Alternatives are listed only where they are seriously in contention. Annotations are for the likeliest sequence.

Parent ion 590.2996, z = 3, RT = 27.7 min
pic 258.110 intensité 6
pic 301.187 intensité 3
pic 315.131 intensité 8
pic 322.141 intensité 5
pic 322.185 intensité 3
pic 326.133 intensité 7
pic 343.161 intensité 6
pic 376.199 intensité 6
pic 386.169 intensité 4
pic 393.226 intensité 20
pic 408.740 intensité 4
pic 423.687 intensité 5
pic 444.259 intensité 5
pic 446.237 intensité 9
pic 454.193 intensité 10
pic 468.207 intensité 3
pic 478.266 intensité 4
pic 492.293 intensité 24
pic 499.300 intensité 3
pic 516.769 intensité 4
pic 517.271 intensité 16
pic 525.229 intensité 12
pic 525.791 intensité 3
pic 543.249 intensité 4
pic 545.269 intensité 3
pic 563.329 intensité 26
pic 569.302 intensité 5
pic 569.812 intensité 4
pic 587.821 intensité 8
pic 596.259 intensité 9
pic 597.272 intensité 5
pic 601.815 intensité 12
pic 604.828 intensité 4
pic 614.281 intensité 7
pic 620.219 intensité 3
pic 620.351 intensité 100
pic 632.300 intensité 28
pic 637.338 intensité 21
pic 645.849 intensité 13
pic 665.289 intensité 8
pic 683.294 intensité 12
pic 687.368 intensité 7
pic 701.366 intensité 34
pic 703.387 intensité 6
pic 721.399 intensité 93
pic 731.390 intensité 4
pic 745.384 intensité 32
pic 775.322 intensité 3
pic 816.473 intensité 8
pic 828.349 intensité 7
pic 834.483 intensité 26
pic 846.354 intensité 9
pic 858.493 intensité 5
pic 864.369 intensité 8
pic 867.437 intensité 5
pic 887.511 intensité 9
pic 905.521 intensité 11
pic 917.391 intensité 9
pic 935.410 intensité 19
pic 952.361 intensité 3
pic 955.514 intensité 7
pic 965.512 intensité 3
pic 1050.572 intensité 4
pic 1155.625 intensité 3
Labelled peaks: y3 393.226 | y4 492.293 | y5 563.329 | y6 620.351 | y7 721.399 | y8 834.483 | y9 905.521 | y11 1155.625 | b6 614.281 | b8 864.369 | b9 935.410 | y3-17 376.199 | y7-18 703.387 | y8-18 816.473 | y8-18(2+) 408.740 | y9-18 887.511 | y9-18(2+) 444.259 | y10-18 1050.572 | y10-18(2+) 525.791 | y11-18(2+) 569.302 | y12-18(2+) 604.828 | b3-18 326.133 | b4-18 454.193 | b5-18 525.229 | b7-18 683.294 | b9-18 917.391 | int. DQA 315.131 | int. ASY 322.141 | int. VDQ 343.161 | int. DQAA 386.169
Top hit: EVDQAASYALTGAVFAR (prob. 99%)
Mods: none | Elemental formula: C78H121N21O26 | Precursor error: -1.2 ppm | Intensity explained: 61% | Bond coverage: 8 of 16 | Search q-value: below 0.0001 | Order not fixed by the main ion series: E1-A6, S7-Y8, F15-R17
Further peaks fit a co-eluting peptide: GLATAVSHHGTGLAQPLLDAAEAR, charge 4, m/z 589.81; its peaks: y4 446.237 | y5 517.271 | y6 632.300 | y7 745.384 | y9 955.514

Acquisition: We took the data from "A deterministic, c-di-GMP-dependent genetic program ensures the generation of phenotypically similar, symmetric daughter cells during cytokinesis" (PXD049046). The material is from Myxococcus xanthus. Digested with trypsin. The measurements used Orbitrap Exploris 480 as the mass spectrometer and HCD for fragmentation.